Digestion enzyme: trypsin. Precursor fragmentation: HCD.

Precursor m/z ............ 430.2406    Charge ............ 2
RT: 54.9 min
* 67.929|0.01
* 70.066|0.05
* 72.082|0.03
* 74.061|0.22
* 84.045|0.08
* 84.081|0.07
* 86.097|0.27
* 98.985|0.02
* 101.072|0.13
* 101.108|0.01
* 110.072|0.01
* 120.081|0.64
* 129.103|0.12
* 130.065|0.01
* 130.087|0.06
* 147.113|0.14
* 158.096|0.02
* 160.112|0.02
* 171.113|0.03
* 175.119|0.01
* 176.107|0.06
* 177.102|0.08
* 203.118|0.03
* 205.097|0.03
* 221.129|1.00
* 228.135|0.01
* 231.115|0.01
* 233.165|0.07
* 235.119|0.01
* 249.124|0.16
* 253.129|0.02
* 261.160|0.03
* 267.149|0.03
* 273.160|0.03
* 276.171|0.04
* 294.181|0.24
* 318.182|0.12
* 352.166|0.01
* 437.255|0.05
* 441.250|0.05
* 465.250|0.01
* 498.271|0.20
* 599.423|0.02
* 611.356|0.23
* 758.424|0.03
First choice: TFIGFFK [confident, 99%]
PTMs: none
Chemical formula: C45H62N8O9
Mass error: +3.1 ppm
Bond coverage: 6 of 6
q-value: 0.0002
Observed mass: 858.467 Da
Order taken from the database: none
Assigned peaks:
m/z 147.113: y1
m/z 294.181: y2
m/z 441.250: y3
m/z 498.271: y4
m/z 611.356: y5
m/z 758.424: y6
m/z 249.124: b2
m/z 129.103: y1-H2O
m/z 130.087: y1-NH3
m/z 276.171: y2-H2O
m/z 231.115: b2-H2O
m/z 74.061: a1
m/z 221.129: a2
m/z 171.113: int IG
m/z 177.102: int GF-CO
m/z 205.097: int GF
m/z 233.165: int FI-CO
m/z 261.160: int FI
m/z 318.182: int FIG
m/z 352.166: int GFF
m/z 465.250: int FIGF
m/z 84.081: K-NH3 immonium
m/z 86.097: L/I immonium
m/z 101.108: K immonium
m/z 120.081: F immonium